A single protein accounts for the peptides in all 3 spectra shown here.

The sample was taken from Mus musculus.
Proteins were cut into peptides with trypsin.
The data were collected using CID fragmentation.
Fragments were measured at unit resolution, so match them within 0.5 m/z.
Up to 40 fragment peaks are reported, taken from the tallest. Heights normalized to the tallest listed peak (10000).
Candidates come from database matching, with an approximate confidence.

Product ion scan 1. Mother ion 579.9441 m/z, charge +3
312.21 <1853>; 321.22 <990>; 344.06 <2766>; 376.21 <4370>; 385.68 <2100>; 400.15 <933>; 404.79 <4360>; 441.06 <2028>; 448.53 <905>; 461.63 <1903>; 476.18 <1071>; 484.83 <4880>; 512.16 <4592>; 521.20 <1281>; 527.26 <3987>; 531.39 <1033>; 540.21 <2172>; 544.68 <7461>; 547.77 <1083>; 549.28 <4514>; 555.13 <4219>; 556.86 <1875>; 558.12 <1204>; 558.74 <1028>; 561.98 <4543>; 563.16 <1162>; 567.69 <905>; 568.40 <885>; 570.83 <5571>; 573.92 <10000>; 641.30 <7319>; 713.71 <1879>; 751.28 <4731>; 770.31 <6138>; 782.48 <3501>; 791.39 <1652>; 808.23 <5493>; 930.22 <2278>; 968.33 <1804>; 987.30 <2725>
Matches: {"[+229.1629]-GGPAEEC[+57.0215]GPVNEHR": "very strong"}
Ion assignments: parent-H2O+++ (573.92); b5 (641.30); b6 (770.31); y7 (808.23); y8++ (484.83); y6 (751.28); b4 (512.16); y9++ (549.28); y6++ (376.21); y7++ (404.79); y4 (555.13); b13++ (782.48); b2 (344.06); b8 (987.30); b7 (930.22); y9-H2O++ (540.21); b6++ (385.68); y3 (441.06); b12++ (713.71); y8 (968.33); b5++ (321.22)

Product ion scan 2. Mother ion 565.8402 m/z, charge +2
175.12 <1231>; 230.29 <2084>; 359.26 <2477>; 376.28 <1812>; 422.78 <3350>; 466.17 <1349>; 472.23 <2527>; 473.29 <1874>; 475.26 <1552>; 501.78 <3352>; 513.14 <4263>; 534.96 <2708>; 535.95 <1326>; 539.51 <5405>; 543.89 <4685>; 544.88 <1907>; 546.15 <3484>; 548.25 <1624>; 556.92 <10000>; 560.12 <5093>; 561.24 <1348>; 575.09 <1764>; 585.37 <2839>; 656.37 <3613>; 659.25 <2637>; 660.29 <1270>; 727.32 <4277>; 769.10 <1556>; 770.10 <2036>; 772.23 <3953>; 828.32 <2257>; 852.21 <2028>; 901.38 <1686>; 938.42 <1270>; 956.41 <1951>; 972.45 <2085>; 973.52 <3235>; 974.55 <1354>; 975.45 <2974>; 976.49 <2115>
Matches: {"[+229.1629]-ELLAATQR": "very strong"}
Ion assignments: parent-H2O++ (556.92); b5 (727.32); y7 (772.23); b4 (656.37); y5 (546.15); b3 (585.37); y6 (659.25); b2 (472.23); b1 (359.26); b6 (828.32); b7 (956.41); y4 (475.26); y6 13C (660.29); b7-H2O (938.42); y1 (175.12)

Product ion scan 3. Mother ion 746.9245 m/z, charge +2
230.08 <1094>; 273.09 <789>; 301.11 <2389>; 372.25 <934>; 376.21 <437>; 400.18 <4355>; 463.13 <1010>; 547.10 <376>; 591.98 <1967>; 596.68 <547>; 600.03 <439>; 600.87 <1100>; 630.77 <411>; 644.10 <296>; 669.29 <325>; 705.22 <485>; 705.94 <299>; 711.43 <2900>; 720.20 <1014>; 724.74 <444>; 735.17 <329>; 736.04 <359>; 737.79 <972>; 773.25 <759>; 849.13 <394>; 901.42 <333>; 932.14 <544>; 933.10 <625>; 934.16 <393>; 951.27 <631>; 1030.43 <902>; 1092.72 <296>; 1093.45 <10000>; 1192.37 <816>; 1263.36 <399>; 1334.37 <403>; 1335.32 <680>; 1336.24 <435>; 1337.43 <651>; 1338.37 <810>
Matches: {"[+229.1629]-AVPFEQESK[+229.1629]": "very strong"}
Ion assignments: y7 (1093.45); b2 (400.18); b1 (301.11); y3 (591.98); y4 (720.20); y2 (463.13); parent-H2O++ (737.79); a2 (372.25); b7 (1030.43); y8 (1192.37); a1 (273.09); b5 (773.25); y8++ (596.68); y1 (376.21); y5 (849.13); y7++ (547.10); b6 (901.42); b4 (644.10)

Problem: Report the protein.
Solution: Metabotropic glutamate receptor 2 (Grm2, Q14BI2).

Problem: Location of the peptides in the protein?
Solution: GGPAEECGPVNEHR (44-57), ELLAATQR (277-284), AVPFEQESK (369-377).

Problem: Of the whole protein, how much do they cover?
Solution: Coverage by residue: 31 of 872 (4%).